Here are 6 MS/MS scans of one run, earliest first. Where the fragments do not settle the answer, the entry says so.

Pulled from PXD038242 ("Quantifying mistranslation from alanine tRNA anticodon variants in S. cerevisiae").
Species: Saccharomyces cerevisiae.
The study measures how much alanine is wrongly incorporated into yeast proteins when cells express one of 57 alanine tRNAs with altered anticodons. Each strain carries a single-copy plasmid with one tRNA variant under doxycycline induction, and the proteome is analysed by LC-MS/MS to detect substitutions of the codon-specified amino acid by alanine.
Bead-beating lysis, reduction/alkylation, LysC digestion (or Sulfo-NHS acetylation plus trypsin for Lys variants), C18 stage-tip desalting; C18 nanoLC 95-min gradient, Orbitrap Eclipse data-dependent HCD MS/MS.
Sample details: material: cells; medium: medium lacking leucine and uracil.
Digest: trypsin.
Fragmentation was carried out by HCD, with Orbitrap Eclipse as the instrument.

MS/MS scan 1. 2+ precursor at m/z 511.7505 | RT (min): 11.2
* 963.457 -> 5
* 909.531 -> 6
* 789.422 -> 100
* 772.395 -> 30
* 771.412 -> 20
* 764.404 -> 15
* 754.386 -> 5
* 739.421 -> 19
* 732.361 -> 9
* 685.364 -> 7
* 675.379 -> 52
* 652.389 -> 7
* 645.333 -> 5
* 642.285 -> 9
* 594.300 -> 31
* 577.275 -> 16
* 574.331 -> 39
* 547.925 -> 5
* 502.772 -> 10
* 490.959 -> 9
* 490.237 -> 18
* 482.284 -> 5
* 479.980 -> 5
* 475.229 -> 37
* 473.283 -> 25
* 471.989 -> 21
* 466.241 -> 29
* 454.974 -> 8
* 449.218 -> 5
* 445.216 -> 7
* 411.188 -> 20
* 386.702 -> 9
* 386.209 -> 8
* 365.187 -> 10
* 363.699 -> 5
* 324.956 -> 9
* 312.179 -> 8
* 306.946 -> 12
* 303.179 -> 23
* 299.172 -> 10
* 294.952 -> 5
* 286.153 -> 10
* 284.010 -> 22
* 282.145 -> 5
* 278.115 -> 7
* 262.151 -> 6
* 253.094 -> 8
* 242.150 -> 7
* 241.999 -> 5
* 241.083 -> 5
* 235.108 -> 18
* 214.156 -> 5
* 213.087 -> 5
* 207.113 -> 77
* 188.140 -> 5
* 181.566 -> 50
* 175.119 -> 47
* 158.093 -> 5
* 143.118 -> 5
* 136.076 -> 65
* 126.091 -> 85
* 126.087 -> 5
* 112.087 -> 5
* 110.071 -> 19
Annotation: 126.091 [Imm-K(ac)-NH3]; 136.076 [Imm-Y]; 175.119 [y1]; 594.300 [y4]; 466.241 [y3]; 303.179 [y2]; 411.188 [b3-H2O]; 577.275 [y4-NH3]; 764.404 [y5]; 286.153 [y2-NH3]; 449.218 [y3-NH3]; 158.093 [y1-NH3]; 112.087 [Imm-R-NH3]; 241.083 [b2-H2O]; 143.118 [Imm-K(ac)]
Matches:
1. EEK(+42.01)QYQR	fairly confident
Bonds covered: 5 of 6
Protein match: Histone deacetylase complex subunit CTI6 (CTI6, Q08923)
Measured neutral mass: 1021.486 Da

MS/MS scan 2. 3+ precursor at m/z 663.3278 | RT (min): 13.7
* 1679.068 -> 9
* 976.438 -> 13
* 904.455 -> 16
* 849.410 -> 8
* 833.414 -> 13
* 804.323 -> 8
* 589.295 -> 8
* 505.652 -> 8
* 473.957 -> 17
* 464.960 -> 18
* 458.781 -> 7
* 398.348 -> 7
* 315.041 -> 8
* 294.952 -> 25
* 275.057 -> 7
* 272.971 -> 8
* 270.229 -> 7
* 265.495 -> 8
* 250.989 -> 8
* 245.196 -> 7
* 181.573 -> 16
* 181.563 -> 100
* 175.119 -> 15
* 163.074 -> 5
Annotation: none
Matches: unassigned
Measured neutral mass: 1986.962 Da

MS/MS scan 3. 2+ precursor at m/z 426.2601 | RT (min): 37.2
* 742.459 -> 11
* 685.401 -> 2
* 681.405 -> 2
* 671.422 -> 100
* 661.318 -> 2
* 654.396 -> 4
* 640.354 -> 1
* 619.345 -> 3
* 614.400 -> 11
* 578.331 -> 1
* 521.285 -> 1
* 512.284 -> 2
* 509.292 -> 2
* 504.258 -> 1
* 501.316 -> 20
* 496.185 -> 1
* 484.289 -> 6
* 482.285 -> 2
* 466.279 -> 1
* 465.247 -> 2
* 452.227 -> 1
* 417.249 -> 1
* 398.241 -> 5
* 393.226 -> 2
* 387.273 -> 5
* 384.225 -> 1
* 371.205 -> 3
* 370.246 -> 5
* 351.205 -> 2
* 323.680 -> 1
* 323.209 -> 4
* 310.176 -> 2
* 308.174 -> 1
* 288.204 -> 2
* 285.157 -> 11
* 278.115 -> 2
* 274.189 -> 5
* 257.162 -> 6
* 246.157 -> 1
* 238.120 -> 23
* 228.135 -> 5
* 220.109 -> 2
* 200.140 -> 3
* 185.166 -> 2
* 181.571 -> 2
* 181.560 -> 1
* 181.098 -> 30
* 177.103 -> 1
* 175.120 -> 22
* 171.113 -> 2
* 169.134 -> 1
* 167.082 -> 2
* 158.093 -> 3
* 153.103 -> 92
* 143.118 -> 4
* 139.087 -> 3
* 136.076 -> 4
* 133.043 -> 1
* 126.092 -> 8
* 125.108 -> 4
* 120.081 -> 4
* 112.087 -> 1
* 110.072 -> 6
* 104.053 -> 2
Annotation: none
Matches: unknown
Measured neutral mass: 850.506 Da

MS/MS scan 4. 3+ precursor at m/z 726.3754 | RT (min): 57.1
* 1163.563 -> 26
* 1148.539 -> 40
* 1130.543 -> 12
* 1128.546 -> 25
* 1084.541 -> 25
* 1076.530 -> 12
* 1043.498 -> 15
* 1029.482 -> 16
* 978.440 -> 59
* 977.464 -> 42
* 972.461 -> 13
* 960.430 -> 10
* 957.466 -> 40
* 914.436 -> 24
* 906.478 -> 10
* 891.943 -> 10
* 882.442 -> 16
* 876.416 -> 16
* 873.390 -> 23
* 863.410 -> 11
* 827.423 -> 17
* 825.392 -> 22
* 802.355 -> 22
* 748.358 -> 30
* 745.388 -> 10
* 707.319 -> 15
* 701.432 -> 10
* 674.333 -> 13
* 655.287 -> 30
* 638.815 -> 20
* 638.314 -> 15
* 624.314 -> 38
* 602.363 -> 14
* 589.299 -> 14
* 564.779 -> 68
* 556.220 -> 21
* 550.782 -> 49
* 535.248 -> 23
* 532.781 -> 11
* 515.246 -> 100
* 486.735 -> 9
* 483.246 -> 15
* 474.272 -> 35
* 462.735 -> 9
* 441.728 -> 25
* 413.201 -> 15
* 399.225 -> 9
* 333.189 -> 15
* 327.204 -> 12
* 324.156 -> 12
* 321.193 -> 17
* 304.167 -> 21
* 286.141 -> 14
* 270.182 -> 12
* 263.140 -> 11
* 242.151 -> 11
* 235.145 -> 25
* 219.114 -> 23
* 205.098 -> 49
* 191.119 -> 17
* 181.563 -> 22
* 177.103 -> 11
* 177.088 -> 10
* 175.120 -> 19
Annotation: 977.464 [y9]; 748.358 [y7]; 1163.563 [y11]; 1084.541 [b11-NH3]; 535.248 [y5]; 175.120 [y1]; 876.416 [y8]; 333.189 [y3]; 674.333 [b7]; 1076.530 [y10]; 960.430 [y9-NH3]
Matches:
1. LSSDASIVAK(+42.01)SVTQNVSDGTR	fairly confident
Bonds covered: 9 of 20
Protein match: ATP-dependent permease MDL1, mitochondrial (MDL1, P33310)
Measured neutral mass: 2176.104 Da

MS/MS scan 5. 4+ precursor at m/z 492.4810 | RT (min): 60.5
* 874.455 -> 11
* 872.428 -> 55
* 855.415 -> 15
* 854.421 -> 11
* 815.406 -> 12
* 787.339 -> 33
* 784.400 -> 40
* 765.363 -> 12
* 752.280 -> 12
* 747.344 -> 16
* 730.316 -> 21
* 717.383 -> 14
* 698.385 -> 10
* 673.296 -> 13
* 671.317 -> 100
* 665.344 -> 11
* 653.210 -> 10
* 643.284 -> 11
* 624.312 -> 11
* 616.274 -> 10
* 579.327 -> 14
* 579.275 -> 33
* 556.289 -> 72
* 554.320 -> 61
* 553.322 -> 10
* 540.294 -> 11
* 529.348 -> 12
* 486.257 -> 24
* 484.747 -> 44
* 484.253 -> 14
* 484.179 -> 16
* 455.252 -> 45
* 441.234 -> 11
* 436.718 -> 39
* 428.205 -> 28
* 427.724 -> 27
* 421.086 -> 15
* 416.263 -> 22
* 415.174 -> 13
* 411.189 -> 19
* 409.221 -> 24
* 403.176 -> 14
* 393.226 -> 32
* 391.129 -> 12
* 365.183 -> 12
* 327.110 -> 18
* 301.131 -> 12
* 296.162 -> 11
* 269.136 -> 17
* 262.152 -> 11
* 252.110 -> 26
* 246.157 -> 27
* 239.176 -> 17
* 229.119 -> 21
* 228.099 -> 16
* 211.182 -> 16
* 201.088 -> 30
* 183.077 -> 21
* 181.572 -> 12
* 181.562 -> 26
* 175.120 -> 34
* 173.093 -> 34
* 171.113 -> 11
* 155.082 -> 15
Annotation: none
Matches: unidentified
Measured neutral mass: 1965.895 Da

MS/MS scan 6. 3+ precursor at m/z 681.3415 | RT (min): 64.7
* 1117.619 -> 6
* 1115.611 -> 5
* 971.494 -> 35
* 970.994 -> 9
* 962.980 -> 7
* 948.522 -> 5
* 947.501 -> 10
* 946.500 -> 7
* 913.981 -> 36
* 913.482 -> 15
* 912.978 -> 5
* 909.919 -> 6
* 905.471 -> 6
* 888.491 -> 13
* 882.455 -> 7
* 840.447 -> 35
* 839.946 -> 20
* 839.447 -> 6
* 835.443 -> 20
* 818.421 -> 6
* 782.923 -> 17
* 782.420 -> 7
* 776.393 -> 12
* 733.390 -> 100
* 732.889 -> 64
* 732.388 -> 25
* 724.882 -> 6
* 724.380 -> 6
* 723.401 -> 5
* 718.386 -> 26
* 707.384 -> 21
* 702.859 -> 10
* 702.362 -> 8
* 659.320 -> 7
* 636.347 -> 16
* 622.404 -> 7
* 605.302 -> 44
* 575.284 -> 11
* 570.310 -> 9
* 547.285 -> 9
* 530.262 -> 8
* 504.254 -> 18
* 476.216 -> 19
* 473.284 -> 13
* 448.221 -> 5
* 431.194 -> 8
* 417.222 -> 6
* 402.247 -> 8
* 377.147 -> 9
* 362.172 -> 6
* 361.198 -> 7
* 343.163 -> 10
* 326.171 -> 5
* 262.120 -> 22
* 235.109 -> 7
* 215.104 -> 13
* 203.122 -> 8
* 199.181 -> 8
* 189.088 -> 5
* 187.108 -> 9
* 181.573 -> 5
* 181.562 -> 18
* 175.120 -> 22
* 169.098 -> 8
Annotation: 175.120 [y1]; 707.384 [y6]; 835.443 [y7]; 636.347 [y5]; 215.104 [b2]; 473.284 [y4]; 343.163 [b3]; 187.108 [a2]; 402.247 [y3]; 818.421 [y7-NH3]; 948.522 [y8]
Matches:
1. VDQLYTQDMIQAYAGK(+42.01)R	confident
Bonds covered: 9 of 16
Protein match: Myosin-2 (MYO2, P19524)
Measured neutral mass: 2041.003 Da